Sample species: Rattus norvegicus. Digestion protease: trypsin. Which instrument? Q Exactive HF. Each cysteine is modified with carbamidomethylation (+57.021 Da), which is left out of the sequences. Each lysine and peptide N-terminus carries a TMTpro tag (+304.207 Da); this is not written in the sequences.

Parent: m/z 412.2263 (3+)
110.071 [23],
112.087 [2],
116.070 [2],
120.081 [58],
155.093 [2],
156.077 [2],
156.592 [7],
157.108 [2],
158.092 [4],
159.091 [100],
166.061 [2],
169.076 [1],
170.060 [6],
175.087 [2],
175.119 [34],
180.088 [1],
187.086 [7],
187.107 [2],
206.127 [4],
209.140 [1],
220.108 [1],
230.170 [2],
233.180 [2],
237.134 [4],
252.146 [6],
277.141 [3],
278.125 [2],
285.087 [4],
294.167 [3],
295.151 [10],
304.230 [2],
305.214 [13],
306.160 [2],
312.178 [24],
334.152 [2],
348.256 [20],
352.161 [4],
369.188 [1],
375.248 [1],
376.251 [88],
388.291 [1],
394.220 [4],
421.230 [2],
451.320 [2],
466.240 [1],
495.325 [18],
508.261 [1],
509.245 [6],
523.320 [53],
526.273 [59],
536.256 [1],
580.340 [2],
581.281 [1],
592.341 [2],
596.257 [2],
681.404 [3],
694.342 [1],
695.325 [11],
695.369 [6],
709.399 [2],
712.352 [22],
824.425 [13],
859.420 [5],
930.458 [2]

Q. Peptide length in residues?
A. Its length is 7 residues.

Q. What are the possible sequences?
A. AFWDVHR (confidence 99%)

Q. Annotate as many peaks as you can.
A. 175.12 [y1] | 312.18 [y2] | 156.59 [y2^2] | 206.13 [y3^2] | 526.27 [y4] | 712.35 [y5] | 859.42 [y6] | 376.25 [b1] | 523.32 [b2] | 709.40 [b3] | 824.43 [b4] | 157.11 [y1-18] | 158.09 [y1-17] | 294.17 [y2-18] | 295.15 [y2-17] | 394.22 [y3-17] | 508.26 [y4-18] | 509.25 [y4-17] | 694.34 [y5-18] | 695.33 [y5-17] | 348.26 [a1] | 495.33 [a2] | 681.40 [a3] | 209.14 [internal VH-28] | 237.13 [internal VH] | 306.16 [internal FW-28] | 334.15 [internal FW] | 352.16 [internal DVH] | 110.07 [imm H] | 112.09 [imm R-17] | 120.08 [imm F] | 159.09 [imm W] | 305.21 [cleaved tag]

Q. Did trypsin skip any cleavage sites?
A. None were missed.

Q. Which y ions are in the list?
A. y1, y2, y3, y4, y5 and y6.

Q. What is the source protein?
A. Regulator of G-protein signaling 7 (Rgs7, P49803), residues 195 to 201; it is shared, with other genes numbering 2.